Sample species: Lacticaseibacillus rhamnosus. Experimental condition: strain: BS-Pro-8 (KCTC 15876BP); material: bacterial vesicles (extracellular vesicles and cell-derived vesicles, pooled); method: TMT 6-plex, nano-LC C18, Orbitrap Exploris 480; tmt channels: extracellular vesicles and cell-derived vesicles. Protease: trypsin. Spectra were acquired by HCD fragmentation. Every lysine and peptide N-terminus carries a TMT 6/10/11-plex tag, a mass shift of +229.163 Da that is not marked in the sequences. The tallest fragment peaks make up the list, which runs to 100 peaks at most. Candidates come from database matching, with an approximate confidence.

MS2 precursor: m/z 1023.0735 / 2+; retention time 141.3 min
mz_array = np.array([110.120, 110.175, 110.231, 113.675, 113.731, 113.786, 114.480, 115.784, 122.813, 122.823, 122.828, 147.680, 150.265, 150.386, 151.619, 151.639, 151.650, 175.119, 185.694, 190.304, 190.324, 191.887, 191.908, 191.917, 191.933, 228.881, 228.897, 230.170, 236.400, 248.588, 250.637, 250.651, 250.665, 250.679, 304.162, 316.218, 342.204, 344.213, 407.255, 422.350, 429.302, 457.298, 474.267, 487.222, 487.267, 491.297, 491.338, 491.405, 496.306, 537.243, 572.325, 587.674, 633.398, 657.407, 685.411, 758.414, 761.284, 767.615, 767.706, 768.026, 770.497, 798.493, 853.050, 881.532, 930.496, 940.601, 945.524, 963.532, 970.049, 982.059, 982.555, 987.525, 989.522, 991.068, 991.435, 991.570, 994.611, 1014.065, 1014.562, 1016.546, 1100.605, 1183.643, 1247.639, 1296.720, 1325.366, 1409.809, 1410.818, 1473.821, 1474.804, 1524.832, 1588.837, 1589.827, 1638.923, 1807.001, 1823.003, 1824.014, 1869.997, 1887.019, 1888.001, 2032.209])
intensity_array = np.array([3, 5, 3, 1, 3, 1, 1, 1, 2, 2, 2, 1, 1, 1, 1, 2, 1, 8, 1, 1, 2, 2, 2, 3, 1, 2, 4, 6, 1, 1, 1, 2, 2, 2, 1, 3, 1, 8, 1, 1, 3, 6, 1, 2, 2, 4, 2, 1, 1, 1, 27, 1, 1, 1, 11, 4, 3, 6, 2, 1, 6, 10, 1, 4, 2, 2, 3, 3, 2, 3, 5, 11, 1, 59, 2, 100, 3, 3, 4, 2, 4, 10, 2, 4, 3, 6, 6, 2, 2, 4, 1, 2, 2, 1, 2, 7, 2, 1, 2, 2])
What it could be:
* NIDLIM[+15.9949]IGATGLNAVER (very strong, 99%)
Formula: C85[13C]4H154N23[15N]O28S
Calculated mass: 2044.1190 Da
Mass error: +6.6 ppm
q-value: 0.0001
From protein: Universal stress protein (BWR10_05655, A0A0D6U733)
Location: 106-122
Taxon: Lacticaseibacillus rhamnosus
Order not fixed by the main ion series: A9-T10, G11-N13, A14-V15
Fragment assignments:
175.119: y1
230.170: tag ion
304.162: y2
316.218: a1
342.204: int(IDL)
344.213: b1
429.302: a2
457.298: b2
474.267: y4
572.325: b3
685.411: b4
758.414: y7
770.497: a5
798.493: b5
881.532: b6-CH4SO
930.496: y9
945.524: b6
987.525: y10
991.068: parent-CH4SO++
991.570: parent-CH4SO++ M+1
994.611: b7-CH4SO
1014.065: parent-H2O++
1014.562: parent-NH3++
1100.605: y11
1183.643: y12-CH4SO
1247.639: y12
1296.720: y13-CH4SO
1409.809: y14-CH4SO
1410.818: y14-CH4SO M+1
1473.821: y14
1524.832: y15-CH4SO
1588.837: y15